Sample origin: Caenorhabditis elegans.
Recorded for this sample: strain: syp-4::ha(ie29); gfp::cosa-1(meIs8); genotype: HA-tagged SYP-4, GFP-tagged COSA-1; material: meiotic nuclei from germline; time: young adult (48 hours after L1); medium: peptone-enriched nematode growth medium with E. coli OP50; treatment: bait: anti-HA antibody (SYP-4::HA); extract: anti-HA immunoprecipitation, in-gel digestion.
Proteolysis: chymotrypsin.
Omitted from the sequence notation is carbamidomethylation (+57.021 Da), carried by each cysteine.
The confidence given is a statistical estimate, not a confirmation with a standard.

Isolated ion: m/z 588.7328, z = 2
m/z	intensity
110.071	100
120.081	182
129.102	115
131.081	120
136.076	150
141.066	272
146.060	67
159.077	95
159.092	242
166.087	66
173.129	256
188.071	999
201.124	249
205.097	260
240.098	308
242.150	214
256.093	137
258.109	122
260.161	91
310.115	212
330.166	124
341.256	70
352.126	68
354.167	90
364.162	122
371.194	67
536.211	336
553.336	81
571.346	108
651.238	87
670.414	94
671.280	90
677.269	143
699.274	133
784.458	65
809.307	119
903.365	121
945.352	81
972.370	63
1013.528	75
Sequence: GTDPEHGDYW
Match probability: 99%
Close rivals: nothing close
Modified residues: none; Formula: C52H65N13O19; Calculated mass: 1175.4520 Da; Precursor error: -0.8 ppm; Intensity explained: 41%; Backbone bonds with an ion: 5 of 9; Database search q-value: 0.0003; Protein: Cathepsin L-like (cpl-1, O45734); Position in protein: 291-300; Taxon: Caenorhabditis elegans; Measured neutral mass: 1175.451 Da; Order taken from the database: G1-T2, P4-E5, H6-D8
Fragment assignments:
536.211: internal PEHGD
141.066: b2-H2O
205.097: y1
159.092: immonium W
310.115: internal HGD
136.076: immonium Y
677.269: y5
256.093: b3-H2O
699.274: internal PEHGDY
364.162: internal PEH
903.365: y7
131.081: a2
809.307: b8
110.071: immonium H
159.077: b2
972.370: b9